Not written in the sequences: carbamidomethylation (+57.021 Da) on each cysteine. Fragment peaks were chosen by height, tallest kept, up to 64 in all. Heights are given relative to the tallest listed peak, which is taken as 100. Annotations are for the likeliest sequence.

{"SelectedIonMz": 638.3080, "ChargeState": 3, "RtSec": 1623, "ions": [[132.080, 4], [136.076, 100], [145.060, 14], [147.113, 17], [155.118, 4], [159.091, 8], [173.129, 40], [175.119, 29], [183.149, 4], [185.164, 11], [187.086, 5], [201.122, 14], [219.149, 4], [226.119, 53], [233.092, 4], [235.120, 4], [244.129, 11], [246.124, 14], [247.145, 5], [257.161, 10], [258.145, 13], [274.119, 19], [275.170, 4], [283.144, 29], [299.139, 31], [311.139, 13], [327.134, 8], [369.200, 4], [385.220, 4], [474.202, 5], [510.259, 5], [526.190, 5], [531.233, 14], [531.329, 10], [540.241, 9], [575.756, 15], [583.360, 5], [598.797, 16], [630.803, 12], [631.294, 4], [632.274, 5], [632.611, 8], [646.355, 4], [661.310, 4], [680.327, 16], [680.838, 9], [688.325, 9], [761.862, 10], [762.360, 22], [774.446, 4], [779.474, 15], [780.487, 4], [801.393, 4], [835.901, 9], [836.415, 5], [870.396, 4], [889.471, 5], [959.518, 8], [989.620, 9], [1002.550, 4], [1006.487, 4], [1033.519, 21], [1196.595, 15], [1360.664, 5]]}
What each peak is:
immonium Y	136.076
b1	145.060
y1	147.113
b2-H2O	226.119
b2	244.129
y2-H2O	257.161
y2-NH3	258.145
y2	275.170
y3-H2O	385.220
int(FYY)	474.202
y4	531.329
y10²⁺	598.797
y5	646.355
y11²⁺	680.327
y12²⁺	761.862
y6	774.446
y7	889.471
y9	1033.519
y10	1196.595
Rank 1: [Carbamyl]-TVFYYYGSDKDKQQK
Match confidence: 0.99
Formula: C87H125N21O28
Calculated monoisotopic mass: 1911.9003 Da
Mass error: +1.0 ppm
Explained intensity: 42%
Cleavages seen: 12 of 14

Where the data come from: Source species: Homo sapiens. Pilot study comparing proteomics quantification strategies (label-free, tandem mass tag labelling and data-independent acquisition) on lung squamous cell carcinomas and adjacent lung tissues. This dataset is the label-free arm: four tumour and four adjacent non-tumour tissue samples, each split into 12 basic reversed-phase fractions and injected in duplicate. Sample conditions: material: lung tissue; clinical group: lung squamous cell carcinoma tumor; method: label-free LC-MS/MS, Q Exactive, basic reversed-phase fractionation; fraction: bRPLC fraction 06. Digestion: trypsin. For these spectra the fragmentation method was HCD.